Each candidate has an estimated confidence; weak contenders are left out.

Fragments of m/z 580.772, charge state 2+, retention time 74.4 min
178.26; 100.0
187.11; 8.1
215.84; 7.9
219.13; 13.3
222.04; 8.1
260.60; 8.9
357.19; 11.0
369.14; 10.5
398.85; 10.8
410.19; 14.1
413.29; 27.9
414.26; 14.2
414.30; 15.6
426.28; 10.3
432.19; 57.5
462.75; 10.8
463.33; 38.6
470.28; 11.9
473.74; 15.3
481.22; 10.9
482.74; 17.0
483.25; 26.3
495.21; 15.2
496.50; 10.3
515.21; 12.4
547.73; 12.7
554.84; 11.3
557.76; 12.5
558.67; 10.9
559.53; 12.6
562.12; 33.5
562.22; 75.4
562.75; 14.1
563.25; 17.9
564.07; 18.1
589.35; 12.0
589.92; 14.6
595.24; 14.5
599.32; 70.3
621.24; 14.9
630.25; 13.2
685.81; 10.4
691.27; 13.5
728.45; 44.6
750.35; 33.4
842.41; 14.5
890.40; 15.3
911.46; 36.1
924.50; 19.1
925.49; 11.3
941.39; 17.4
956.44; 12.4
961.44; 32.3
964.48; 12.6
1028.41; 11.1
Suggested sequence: AVWIEDQNW [99%]
Modifications: none; Monoisotopic mass: 1159.5298 Da; Intensity explained: 18%; Cleavages seen: 5 of 8; From protein: Signal transducer and activator of transcription 2 (STAT2, P52630); Location: 36-44; Protein's organism: Homo sapiens
What each peak is:
| m/z | ion |
|---|---|
| 357.19 | b3 |
| 470.28 | b4 |
| 562.22 | y4 |
| 599.32 | b5 |
| 691.27 | y5 |
| 842.41 | b7 |
| 956.44 | b8 |

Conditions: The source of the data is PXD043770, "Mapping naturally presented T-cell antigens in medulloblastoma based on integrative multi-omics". The sample was obtained from Homo sapiens. Sample details: material: brain tumor tissue; clinical group: medulloblastoma; extract: HLA class I immunoprecipitation (W6/32). Digestion protocol: none (no protease). MS/MS on Orbitrap Fusion Lumos, fragmentation by CID.